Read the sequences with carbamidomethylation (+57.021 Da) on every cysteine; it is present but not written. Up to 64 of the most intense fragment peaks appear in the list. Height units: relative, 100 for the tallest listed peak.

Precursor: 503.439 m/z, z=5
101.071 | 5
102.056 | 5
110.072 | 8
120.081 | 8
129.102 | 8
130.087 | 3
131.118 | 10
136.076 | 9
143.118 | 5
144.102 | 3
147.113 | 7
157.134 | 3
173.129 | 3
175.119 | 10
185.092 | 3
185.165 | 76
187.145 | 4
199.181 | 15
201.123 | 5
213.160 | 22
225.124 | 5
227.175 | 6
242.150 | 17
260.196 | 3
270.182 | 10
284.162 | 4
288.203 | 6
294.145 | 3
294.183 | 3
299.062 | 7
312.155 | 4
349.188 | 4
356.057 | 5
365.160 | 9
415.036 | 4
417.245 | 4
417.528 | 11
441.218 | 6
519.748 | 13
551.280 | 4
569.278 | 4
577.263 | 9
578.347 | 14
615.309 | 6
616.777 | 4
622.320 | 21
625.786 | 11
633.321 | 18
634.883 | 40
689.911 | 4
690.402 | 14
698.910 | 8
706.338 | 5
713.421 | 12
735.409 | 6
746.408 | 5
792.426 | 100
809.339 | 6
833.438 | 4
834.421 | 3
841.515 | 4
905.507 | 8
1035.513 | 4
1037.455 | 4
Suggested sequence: LLYCHPPPGIDPDGFQHQHER
Conf.: 90%
Modified residues: only the fixed ones
Calculated monoisotopic mass: 2512.1706 Da
Bonds covered: 9 of 20
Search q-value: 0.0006
Protein: Large subunit GTPase 1 homolog (LSG1, Q5ZJD3)
Protein's organism: Gallus gallus
Order not fixed by the main ion series: Y3-G9, I10-D11, G14-Q16, H19-E20
Ions assigned: 199.181 is a2, 519.748 is y8²⁺, 625.786 is y10²⁺, 417.528 is y10³⁺, 175.119 is y1, 136.076 is imm(Y), 577.263 is y9²⁺, 110.072 is imm(H), 120.081 is imm(F), 227.175 is b2, 441.218 is y3, 101.071 is imm(Q), 706.338 is y5, 102.056 is imm(E), 569.278 is y4, 616.777 is y10-H2O²⁺, 1035.513 is b9
Probably co-isolated: VIGIAEQFK [z=2] - 147.113 is y1, 213.160 is b2, 270.182 is b3, 294.183 is y2, 551.280 is y4, 622.320 is y5, 735.409 is y6, 792.426 is y7, 905.507 is y8

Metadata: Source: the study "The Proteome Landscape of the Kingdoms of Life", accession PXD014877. Protein cleavage by trypsin. The mass spectrometer used was Q Exactive, with HCD as the fragmentation method.